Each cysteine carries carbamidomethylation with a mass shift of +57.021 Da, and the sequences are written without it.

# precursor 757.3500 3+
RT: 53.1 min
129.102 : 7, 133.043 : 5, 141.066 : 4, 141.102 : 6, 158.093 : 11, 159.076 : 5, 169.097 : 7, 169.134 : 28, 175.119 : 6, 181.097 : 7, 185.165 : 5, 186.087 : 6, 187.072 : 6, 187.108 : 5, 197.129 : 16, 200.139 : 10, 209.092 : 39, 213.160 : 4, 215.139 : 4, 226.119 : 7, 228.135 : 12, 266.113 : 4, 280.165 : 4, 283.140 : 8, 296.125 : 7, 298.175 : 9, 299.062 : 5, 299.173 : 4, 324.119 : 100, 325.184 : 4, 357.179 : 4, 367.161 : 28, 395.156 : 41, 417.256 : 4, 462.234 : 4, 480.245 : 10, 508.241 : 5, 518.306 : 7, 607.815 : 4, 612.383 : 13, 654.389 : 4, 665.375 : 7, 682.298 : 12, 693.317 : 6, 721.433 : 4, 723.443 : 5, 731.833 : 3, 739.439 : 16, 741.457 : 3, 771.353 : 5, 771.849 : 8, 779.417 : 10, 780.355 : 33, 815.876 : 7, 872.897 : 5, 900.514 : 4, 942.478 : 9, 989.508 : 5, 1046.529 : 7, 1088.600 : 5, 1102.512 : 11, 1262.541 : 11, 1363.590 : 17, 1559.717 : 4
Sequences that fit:
1) Q[Deamidated]PDAINAPVTCCYNFTNRK: 90%
Modifications: deamidation on Q1
Formula: C96H148N28O32S2
Monoisotopic mass: 2269.0256 Da
Share of listed intensity explained: 73%
Protein match: C-C motif chemokine 2 (CCL2, P13500)
Protein positions: 24-42
Protein's organism: Homo sapiens
Neutral mass: 2269.028 Da
Order not fixed by the main ion series: Q1-I5, N17-K19
Peak assignments:
129.102 : 7 (y1-H2O), 133.043 : 5 (imm C(cam)), 141.066 : 4 (?), 141.102 : 6 (AP-CO internal), 158.093 : 11 (NA-CO internal), 159.076 : 5 (DA-CO internal), 169.097 : 7 (AP internal), 169.134 : 28 (PV-CO internal), 175.119 : 6 (?), 181.097 : 7 (?), 185.165 : 5 (?), 186.087 : 6 (NA internal), 187.072 : 6 (DA internal), 187.108 : 5 (?), 197.129 : 16 (PV internal), 200.139 : 10 (IN-CO internal), 209.092 : 39 (b2-H2O), 213.160 : 4 (?), 215.139 : 4 (?), 226.119 : 7 (?), 228.135 : 12 (IN internal), 266.113 : 4 (?), 280.165 : 4 (PVT-H2O internal), 283.140 : 8 (NAP internal), 296.125 : 7 (?), 298.175 : 9 (PVT internal), 299.062 : 5 (?), 299.173 : 4 (AIN internal), 324.119 : 100 (b3-H2O), 325.184 : 4 (?), 357.179 : 4 (?), 367.161 : 28 (?), 395.156 : 41 (b4-H2O), 417.256 : 4 (y3), 462.234 : 4 (?), 480.245 : 10 (?), 508.241 : 5 (b5-H2O), 518.306 : 7 (y4), 607.815 : 4 (?), 612.383 : 13 (?), 654.389 : 4 (?), 665.375 : 7 (y5), 682.298 : 12 (y10++), 693.317 : 6 (b7-H2O), 721.433 : 4 (?), 723.443 : 5 (?), 731.833 : 3 (y11++), 739.439 : 16 (?), 741.457 : 3 (?), 771.353 : 5 (y12-H2O++), 771.849 : 8 (y12-NH3++), 779.417 : 10 (y6), 780.355 : 33 (y12++), 815.876 : 7 (y13++), 872.897 : 5 (y14++), 900.514 : 4 (?), 942.478 : 9 (y7), 989.508 : 5 (?), 1046.529 : 7 (?), 1088.600 : 5 (?), 1102.512 : 11 (y8), 1262.541 : 11 (y9), 1363.590 : 17 (y10), 1559.717 : 4 (y12)

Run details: Species of origin: Homo sapiens. Sample details: strain: HUVEC (primary human umbilical vein endothelial cells); material: cell culture supernatant (secretome); treatment: interleukin-1 beta; method: shotgun LC-MS/MS, Q Exactive. Note that fragmentation was by HCD.